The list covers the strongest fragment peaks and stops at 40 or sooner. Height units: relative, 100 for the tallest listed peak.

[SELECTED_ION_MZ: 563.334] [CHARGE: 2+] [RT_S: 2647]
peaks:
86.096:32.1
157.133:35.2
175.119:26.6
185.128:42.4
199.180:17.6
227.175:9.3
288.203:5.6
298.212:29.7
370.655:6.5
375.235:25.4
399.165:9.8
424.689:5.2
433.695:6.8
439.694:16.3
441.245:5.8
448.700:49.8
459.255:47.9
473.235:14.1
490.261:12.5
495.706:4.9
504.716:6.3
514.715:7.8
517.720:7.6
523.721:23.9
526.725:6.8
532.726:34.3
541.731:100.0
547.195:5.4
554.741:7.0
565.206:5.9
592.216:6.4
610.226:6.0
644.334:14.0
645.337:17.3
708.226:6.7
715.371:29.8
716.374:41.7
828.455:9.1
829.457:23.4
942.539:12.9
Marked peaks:
459.255 y5+
644.334 y7+ +GQ
715.371 y8+ +A
828.455 y9+ +I
185.128 b2+ +AI
298.212 b3+ +L
441.245 y5-H2O+
157.133 a2+
86.096 L/I immonium
Likeliest peptide: AILIAGQPGTGK
Certainty: 0.90
Modifications: none | Elemental formula: C50H88N14O15 | Explained intensity: 32% | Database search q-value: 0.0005 | Neutral mass: 1124.653 Da | Order not fixed by the main ion series: A1-I2, G6-Q7, P8-K12

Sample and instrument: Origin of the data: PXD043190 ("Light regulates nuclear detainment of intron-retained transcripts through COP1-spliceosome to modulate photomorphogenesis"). Species: Arabidopsis thaliana. Recorded for this sample: genotype: DCS3 overexpression (HA tag); treatment: immunoprecipitation bait DCS3 (HA tag). Enzyme used for proteolysis: trypsin. Precursors were fragmented using HCD; instrument: Orbitrap Fusion.